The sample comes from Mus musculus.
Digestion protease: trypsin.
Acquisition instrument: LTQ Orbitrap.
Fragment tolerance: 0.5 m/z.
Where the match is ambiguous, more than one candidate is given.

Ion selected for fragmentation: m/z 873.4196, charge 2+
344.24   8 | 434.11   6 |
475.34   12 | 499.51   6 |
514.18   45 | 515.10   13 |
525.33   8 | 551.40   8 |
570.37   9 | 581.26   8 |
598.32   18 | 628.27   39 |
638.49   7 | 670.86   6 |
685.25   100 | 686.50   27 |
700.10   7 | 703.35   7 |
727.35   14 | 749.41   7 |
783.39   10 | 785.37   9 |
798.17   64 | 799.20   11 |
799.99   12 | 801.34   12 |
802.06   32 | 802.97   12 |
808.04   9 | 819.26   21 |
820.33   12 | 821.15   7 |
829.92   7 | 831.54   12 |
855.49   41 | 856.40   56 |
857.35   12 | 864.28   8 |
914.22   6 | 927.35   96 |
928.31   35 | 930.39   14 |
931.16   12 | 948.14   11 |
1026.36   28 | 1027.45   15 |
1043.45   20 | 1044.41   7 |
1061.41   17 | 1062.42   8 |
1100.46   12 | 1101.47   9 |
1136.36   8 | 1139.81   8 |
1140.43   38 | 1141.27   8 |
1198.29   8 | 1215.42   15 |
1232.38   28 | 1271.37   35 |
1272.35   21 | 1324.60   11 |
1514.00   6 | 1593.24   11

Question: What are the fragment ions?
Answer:
* 514.18 = y(4)
* 628.27 = y(5)
* 685.25 = y(6)
* 798.17 = y(7)
* 927.35 = y(8)
* 1026.36 = y(9)
* 1140.43 = y(10)
* 1271.37 = y(11)
* 700.10 = y(13)^2
* 808.04 = y(15)^2
* 819.26 = b(8)
* 948.14 = b(9)
* 1061.41 = b(10)
* 1232.38 = b(12)
* 1324.60 = y(12)-H2O
* 703.35 = b(7)-NH3
* 801.34 = b(8)-H2O
* 930.39 = b(9)-H2O
* 1043.45 = b(10)-H2O
* 1100.46 = b(11)-H2O
* 1215.42 = b(12)-NH3
* 864.28 = parent-H2O^2
* 515.10 = y(4) M+1
* 799.20 = y(7) M+1
* 820.33 = b(8) M+1
* 928.31 = y(8) M+1
* 1027.45 = y(9) M+1
* 1062.42 = b(10) M+1
* 1101.47 = b(11)-H2O M+1
* 1141.27 = y(10) M+1
* 1272.35 = y(11) M+1

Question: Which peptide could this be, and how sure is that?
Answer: MTNGAMNVEIGNPTYK(+6)
Confidence: very high

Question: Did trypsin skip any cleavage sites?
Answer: Missed sites: 0.

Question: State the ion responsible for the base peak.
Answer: m/z 685.25 is identified as y(6), representing the last 6 residues (GNPTYK), charge 1+.

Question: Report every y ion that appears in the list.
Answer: y4, y5, y6, y7, y8, y9, y10, y11, y13 and y15.

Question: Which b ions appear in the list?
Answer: b8, b9, b10 and b12.